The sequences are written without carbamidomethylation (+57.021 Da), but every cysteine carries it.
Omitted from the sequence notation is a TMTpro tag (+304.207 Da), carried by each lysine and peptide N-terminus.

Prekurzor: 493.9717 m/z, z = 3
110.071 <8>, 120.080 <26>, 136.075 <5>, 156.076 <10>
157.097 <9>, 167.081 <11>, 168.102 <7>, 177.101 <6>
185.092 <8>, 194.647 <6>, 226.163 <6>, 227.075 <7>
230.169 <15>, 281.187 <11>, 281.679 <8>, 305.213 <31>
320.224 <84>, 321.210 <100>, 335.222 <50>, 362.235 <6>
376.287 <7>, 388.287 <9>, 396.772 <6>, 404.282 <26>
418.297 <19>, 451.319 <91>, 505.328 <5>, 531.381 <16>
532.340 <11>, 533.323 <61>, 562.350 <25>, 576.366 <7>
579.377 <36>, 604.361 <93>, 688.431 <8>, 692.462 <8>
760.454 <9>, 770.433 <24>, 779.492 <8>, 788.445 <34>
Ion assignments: y1 +K (451.32); y1++ (226.16); y2 +Q (579.38); y3 +L (692.46); y4 +S (779.49); b1 +V (404.28); b2 +E (533.32); b3 +A (604.36); b5 +PS (788.45); y2-NH3 (562.35); y2-NH3++ (281.68); b5-H2O (770.43); a1 (376.29); a2 (505.33); a3 (576.37); a5 (760.45); int(PS-CO) (157.10); int(PS-H2O) (167.08); int(PS) (185.09); whole tag (305.21)
Suggested sequence: VEAPSLQK
Match confidence: 99%
Modifications: only the fixed ones
Calculated monoisotopic mass: 1478.8954 Da
Precursor error: -1.4 ppm
Intensity explained: 55%
Cleavages seen: 7 of 7
Organism: Rattus norvegicus
Measured neutral mass: 1478.893 Da

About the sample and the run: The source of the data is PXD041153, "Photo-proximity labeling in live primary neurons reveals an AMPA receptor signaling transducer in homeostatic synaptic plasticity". The sample was taken from Rattus norvegicus. Experimental condition: material: primary neurons. Enzyme: trypsin. Acquisition instrument: Orbitrap Exploris 480. Multiply charged fragments may be listed at their singly charged m/z, since the data were charge-deconvoluted.